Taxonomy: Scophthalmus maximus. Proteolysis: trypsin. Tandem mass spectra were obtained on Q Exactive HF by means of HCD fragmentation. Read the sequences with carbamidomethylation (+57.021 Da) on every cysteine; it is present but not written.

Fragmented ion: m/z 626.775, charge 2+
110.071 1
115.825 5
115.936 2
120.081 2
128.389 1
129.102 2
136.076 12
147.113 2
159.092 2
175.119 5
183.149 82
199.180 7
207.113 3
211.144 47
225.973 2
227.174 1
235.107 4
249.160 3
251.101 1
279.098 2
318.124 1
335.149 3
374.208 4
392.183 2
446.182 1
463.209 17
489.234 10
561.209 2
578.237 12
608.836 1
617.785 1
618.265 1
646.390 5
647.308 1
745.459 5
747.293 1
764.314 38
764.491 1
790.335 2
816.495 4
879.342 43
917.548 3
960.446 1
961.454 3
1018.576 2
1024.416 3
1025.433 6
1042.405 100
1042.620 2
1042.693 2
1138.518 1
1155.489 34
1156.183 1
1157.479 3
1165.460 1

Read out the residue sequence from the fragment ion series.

Precursor m/z 626.775, charge 2+, neutral mass 1251.535 Da.

Reading from the C-terminal end, the y series starts at water plus a proton (19.018):
y1 175.119: +156.101 = R
y2 335.149: +160.030 = C(+57.02)
y3 463.209: +128.060 = Q
y4 578.237: +115.028 = D
y5 764.314: +186.077 = W
y6 879.342: +115.028 = D
y7 1042.405: +163.063 = Y
y8 1155.489: +113.084 = L/I
Taking the last y ion from MH+ leaves 97.05 = P

From a start of one proton (1.007), the b ions read from the N-terminal end:
b2 211.144: +210.137 = a gap, perhaps L/I + P
b3 374.208: +163.064 = Y
b4 489.234: +115.026 = D
b6 790.335: +301.101 = a gap, perhaps D + W
Last b -> MH+ - H2O (whole peptide): 444.20 = a gap that this step does not resolve

The peptide matched here is PLYDWDQCR; its mass is calculated as 1251.534 Da. The mass differences alone cannot distinguish L from I.

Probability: 99%
Annotation: {"y1": 175.119, "y2": 335.149, "y3": 463.209, "y4": 578.237, "y5": 764.314, "y6": 879.342, "y7": 1042.405, "y8": 1155.489, "b2": 211.144, "b3": 374.208, "b4": 489.234, "b6": 790.335, "y2-NH3": 318.124, "y3-NH3": 446.182, "y4-NH3": 561.209, "y5-NH3": 747.293, "a2": 183.149, "precursor-NH3++": 618.265, "internal-YD-CO": 251.101, "internal-YD": 279.098, "internal-LYD": 392.183, "imm. Y": 136.076, "imm. W": 159.092}